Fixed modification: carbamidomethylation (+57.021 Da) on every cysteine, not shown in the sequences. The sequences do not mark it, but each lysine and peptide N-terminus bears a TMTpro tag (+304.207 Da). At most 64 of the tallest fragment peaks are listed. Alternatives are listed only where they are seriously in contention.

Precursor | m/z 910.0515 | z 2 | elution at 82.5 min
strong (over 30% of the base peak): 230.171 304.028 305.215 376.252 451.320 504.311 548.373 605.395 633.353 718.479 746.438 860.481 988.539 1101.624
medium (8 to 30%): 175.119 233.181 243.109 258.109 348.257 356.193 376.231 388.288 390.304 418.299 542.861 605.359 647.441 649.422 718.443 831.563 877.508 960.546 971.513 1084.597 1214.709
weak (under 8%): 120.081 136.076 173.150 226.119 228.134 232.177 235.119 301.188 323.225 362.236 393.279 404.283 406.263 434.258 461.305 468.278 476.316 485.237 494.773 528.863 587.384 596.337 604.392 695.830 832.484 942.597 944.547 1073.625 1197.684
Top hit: AQELNQLLGPK
Confidence in the match: 99%
PTMs: only the fixed ones
Elemental formula: C69[13C]14H141N17[15N]4O23
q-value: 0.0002
Source protein: N-acyl-aromatic-L-amino acid amidohydrolase (carboxylate-forming) (Acy3, Q5M876)
Measured neutral mass: 1818.088 Da
Order taken from the database: none
Ions assigned:
m/z 228.134: internal LN
m/z 243.109: internal NQ
m/z 258.109: internal QE
m/z 305.215: tag ion
m/z 348.257: a1
m/z 356.193: internal LNQ
m/z 376.252: b1
m/z 451.320: y1
m/z 476.316: a2
m/z 485.237: internal QELN
m/z 504.311: b2
m/z 548.373: y2
m/z 587.384: y3-H2O
m/z 605.359: a3
m/z 605.395: y3
m/z 633.353: b3
m/z 718.443: a4
m/z 718.479: y4
m/z 746.438: b4
m/z 831.563: y5
m/z 832.484: a5
m/z 860.481: b5
m/z 942.597: y6-NH3
m/z 960.546: a6
m/z 971.513: b6-NH3
m/z 988.539: b6
m/z 1073.625: a7
m/z 1084.597: b7-NH3
m/z 1101.624: b7
m/z 1197.684: b8-NH3
m/z 1214.709: b8

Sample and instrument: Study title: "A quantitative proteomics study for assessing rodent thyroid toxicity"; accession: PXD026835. The sample was taken from Rattus norvegicus. Conditions of this sample: strain: Wistar (RjHan:WI), male; material: liver; fraction: 1. Protein cleavage by trypsin. The spectra come from Q Exactive HF, and fragmentation was by HCD.